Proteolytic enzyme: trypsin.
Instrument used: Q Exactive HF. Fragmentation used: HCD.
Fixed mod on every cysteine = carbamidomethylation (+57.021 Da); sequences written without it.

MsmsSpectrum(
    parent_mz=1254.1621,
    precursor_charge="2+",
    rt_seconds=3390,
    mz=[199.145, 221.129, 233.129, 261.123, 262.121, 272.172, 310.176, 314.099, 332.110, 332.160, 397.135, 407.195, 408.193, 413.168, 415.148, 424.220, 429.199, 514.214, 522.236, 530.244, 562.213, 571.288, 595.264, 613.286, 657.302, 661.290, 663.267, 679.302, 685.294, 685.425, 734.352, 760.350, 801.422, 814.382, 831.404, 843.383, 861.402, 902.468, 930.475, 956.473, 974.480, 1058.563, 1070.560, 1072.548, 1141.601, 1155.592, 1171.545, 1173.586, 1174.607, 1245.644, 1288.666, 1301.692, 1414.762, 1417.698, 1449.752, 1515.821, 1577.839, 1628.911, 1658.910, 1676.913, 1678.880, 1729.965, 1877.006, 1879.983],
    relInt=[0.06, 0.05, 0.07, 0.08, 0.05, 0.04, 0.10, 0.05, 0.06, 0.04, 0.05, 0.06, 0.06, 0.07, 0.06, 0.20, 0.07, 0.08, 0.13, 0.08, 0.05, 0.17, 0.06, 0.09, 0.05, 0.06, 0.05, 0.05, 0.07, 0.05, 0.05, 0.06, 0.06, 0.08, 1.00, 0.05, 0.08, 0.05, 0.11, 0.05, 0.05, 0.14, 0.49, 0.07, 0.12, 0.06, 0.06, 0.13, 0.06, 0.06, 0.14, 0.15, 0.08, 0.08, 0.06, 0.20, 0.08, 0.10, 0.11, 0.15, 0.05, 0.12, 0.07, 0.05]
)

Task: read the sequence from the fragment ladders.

Precursor at m/z 1254.1621 and 2+, hence neutral mass 2506.310 Da.

y-ion ladder, read starting at the C-terminus, from H2O plus a proton (19.018):
y2 310.176: +291.158 = maybe K + Y; order not shown
y3 424.220: +114.044 = N
y4 571.288: +147.068 = F
y5 734.352: +163.064 = Y
y6 831.404: +97.052 = P
y7 930.475: +99.071 = V
y8 1058.563: +128.088 = K
y9 1173.586: +115.023 = D
y10 1301.692: +128.106 = K
y11 1414.762: +113.070 = L/I
y12 1515.821: +101.059 = T
y13 1628.911: +113.090 = L/I
y14 1729.965: +101.054 = T
Gap between the last y ion and the whole peptide (MH+): 777.35 = an unassigned stretch

b series, N-terminal residue first, counted from a proton (1.007):
b2 199.145: +198.138 = a gap consistent with V + V
b4 429.199: +230.054 = a gap consistent with D + D
b5 530.244: +101.045 = T
b? 1449.752: +919.508 = an unassigned stretch
b? 1577.839: +128.087 = K
b? 1676.913: +99.074 = V

Across the two ladders, b 530.244 to the complement of y 1729.965: 248.12 = maybe F + T; order not shown

That gives [198.138][230.054]T[248.12]TLTLKDKVPYFN[291.158]; these steps do not settle the rest. Leu and Ile weigh the same, so both are written L.

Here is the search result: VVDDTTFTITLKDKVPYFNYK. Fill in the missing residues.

VV weighs 198.137, for the gap of 198.138.
DD weighs 230.054, for the gap of 230.054.
TF weighs 248.116, for the gap of 248.12.
YK weighs 291.158, for the gap of 291.158.
The peptide's calculated mass is 2506.300 Da.

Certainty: high
Fragment ions:
ion	m/z
y2	310.176
y3	424.220
y4	571.288
y5	734.352
y6	831.404
y7	930.475
y8	1058.563
y9	1173.586
y10	1301.692
y11	1414.762
y12	1515.821
y13	1628.911
y14	1729.965
y15	1877.006
b2	199.145
b4	429.199
b5	530.244
b13	1449.752
b14	1577.839
b15	1676.913
y3-NH3	407.195
y6-NH3	814.382
y9-H2O	1155.592
b6-H2O	613.286
b7-H2O	760.350
b8-H2O	861.402
b9-H2O	974.480
b15-H2O	1658.910
precursor-NH3 2+	1245.644
internal-PY-CO	233.129
internal-PY	261.123
internal-FN	262.121
internal-DDT-H2O	314.099
internal-DDT	332.110
internal-PYF	408.193
internal-PYFN	522.236
internal-PYFNY	685.294